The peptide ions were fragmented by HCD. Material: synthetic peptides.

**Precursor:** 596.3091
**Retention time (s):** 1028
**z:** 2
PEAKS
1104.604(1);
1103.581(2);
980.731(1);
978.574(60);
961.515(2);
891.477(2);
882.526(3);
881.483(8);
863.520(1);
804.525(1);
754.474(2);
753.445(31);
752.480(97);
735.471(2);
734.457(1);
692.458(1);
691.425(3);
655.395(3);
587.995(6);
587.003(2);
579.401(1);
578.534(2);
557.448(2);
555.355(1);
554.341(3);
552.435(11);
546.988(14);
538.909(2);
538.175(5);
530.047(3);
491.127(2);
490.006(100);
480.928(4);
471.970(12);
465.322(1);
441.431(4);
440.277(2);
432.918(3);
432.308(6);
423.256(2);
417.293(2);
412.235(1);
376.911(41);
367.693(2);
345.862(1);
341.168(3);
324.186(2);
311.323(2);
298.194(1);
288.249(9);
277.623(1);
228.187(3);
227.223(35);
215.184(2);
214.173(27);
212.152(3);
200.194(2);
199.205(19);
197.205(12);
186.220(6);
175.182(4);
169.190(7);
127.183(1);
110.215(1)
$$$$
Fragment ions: nothing assigned
Shortlist:
#1 VNPEPTHEIR: 0.60
#2 anything else: 0.40